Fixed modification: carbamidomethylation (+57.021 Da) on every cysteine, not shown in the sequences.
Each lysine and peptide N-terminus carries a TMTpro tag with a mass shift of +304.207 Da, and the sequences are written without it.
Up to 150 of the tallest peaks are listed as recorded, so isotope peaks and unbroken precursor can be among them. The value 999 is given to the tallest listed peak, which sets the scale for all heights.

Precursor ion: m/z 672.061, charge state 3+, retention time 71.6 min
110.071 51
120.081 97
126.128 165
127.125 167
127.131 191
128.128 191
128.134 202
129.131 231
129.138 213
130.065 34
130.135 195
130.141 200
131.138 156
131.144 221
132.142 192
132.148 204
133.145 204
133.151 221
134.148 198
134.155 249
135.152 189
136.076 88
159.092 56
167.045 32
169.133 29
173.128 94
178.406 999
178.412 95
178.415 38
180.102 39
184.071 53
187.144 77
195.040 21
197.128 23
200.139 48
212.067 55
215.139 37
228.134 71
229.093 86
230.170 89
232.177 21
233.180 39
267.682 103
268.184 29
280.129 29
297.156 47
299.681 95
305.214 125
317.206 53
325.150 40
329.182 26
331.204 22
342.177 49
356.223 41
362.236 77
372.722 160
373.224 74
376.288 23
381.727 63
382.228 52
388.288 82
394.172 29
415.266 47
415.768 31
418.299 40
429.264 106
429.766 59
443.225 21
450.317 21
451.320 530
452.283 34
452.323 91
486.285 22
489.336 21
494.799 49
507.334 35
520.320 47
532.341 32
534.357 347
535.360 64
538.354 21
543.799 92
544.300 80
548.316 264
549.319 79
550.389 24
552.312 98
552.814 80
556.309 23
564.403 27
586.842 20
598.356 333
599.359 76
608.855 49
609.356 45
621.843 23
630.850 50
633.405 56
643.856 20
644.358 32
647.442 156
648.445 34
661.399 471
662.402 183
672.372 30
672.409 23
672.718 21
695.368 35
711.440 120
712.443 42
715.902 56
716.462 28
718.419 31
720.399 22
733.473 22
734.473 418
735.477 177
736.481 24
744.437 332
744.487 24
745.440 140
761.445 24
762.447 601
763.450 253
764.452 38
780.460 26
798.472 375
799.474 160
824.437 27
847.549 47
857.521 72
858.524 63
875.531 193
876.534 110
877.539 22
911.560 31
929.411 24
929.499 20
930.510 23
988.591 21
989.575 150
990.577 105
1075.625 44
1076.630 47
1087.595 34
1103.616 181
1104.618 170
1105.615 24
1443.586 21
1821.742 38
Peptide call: GWLTINNISLM[+15.9949]K (prob. 99%)
Calculated monoisotopic mass: 2013.1578 Da | Share of listed intensity explained: 72% | Bonds covered: 11 of 11 | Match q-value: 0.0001 | Neutral mass: 2013.161 Da | Order taken from the database: none
Annotation:
| m/z | ion |
|---|---|
| 451.320 | y1 |
| 598.356 | y2 |
| 299.681 | y2^2 |
| 711.440 | y3 |
| 356.223 | y3^2 |
| 798.472 | y4 |
| 911.560 | y5 |
| 362.236 | b1 |
| 548.316 | b2 |
| 661.399 | b3 |
| 762.447 | b4 |
| 875.531 | b5 |
| 989.575 | b6 |
| 1103.616 | b7 |
| 534.357 | y2-CH4SO |
| 267.682 | y2-CH4SO^2 |
| 647.442 | y3-CH4SO |
| 734.473 | y4-CH4SO |
| 780.460 | y4-H2O |
| 744.437 | b4-H2O |
| 857.521 | b5-H2O |
| 520.320 | a2 |
| 633.405 | a3 |
| 1075.625 | a7 |
| 187.144 | int LT-CO |
| 197.128 | int LT-H2O |
| 200.139 | int IN-CO |
| 215.139 | int LT |
| 228.134 | int IN |
| 229.093 | int NN |
| 329.182 | int TIN |
| 342.177 | int INN |
| 443.225 | int TINN |
| 159.092 | imm. W |
| 305.214 | cleaved tag |
| 126.128 | reporter ion |
| 127.125 | reporter ion |
| 127.131 | reporter ion |
| 128.128 | reporter ion |
| 128.134 | reporter ion |
| 129.131 | reporter ion |
| 129.138 | reporter ion |
| 130.135 | reporter ion |
| 130.141 | reporter ion |
| 131.138 | reporter ion |
| 131.144 | reporter ion |
| 132.142 | reporter ion |
| 132.148 | reporter ion |
| 133.145 | reporter ion |
| 133.151 | reporter ion |
| 134.148 | reporter ion |
| 134.155 | reporter ion |
| 135.152 | reporter ion |
| 268.184 | y2-CH4SO^2 M+1 |
| 452.323 | y1 M+1 |
| 535.360 | y2-CH4SO M+1 |
| 549.319 | b2 M+1 |
| 599.359 | y2 M+1 |
| 648.445 | y3-CH4SO M+1 |
| 662.402 | b3 M+1 |
| 712.443 | y3 M+1 |
| 735.477 | y4-CH4SO M+1 |
| 736.481 | y4-CH4SO M+2 |
| 745.440 | b4-H2O M+1 |
| 763.450 | b4 M+1 |
| 764.452 | b4 M+2 |
| 799.474 | y4 M+1 |
| 858.524 | b5-H2O M+1 |
| 876.534 | b5 M+1 |
| 877.539 | b5 M+2 |
| 990.577 | b6 M+1 |
| 1076.630 | a7 M+1 |
| 1104.618 | b7 M+1 |
| 1105.615 | b7 M+2 |

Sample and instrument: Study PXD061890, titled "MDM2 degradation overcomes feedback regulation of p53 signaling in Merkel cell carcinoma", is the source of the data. Taxon: Homo sapiens. The protease here was trypsin. Spectra from Orbitrap Fusion Lumos, fragmentation method HCD.